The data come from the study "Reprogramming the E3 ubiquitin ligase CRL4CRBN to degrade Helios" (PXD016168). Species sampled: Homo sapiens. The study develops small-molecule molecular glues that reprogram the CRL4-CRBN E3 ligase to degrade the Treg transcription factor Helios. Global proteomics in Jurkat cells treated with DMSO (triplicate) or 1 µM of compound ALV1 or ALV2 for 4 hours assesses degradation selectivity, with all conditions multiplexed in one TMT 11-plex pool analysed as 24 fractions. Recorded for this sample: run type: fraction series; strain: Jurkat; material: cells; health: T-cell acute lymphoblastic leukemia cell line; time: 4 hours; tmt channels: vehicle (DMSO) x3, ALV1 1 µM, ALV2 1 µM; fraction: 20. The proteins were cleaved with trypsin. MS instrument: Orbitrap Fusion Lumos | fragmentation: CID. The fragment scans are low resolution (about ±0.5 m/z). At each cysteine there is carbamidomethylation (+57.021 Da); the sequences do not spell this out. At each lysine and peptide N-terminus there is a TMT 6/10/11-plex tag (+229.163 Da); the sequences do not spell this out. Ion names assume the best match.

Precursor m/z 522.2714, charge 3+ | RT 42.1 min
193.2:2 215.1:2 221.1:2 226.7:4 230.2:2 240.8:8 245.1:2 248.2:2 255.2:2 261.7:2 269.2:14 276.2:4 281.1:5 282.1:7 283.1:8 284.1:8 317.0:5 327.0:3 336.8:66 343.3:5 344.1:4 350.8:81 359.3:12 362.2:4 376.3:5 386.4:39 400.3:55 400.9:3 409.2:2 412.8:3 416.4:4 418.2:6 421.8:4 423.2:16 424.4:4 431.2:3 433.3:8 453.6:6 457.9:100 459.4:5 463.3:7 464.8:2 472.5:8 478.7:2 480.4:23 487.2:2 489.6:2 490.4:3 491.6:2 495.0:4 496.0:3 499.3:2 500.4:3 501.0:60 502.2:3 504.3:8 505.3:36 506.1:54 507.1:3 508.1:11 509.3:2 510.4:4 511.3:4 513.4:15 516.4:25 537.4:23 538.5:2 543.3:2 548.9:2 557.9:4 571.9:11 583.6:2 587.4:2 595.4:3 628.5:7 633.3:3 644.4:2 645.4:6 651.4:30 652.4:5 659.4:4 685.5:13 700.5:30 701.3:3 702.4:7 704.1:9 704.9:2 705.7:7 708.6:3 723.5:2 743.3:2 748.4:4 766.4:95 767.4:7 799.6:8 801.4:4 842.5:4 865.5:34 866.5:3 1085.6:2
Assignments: y(2) at 276.2 | y(3) at 423.2 | y(5) at 651.4 | y(6) at 766.4 | y(7) at 865.5 | y(7)^2 at 433.3 | y(9) at 1085.6 | y(9)^2 at 543.3 | b(1) at 343.3 | b(2) at 480.4 | b(3) at 537.4 | b(3)^2 at 269.2 | b(4) at 700.5 | b(4)^2 at 350.8 | b(5) at 799.6 | b(5)^2 at 400.3 | b(6)^2 at 457.9 | b(8)^2 at 571.9 | y(4)-H2O at 504.3 | y(4)-NH3 at 505.3 | b(7)-H2O^2 at 513.4 | prec-H2O^3 at 516.4 | y(3) M+1 at 424.4 | b(3) M+1 at 538.5 | y(5) M+1 at 652.4 | b(4) M+1 at 701.3 | y(6) M+1 at 767.4 | y(7) M+1 at 866.5
Proposed sequence: IHGYVDEVM[Oxidation]TR
Estimated probability: 0.99
Molecular formula: C65[13C]4H110N17[15N]O21S
Monoisotopic mass: 1563.7918 Da
Share of listed intensity explained: 56%
Bonds covered: 8 of 10
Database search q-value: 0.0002
Protein match: NAD-dependent protein deacylase sirtuin-6 (SIRT6, Q8N6T7)
Taxon: Homo sapiens
Neutral mass: 1563.792 Da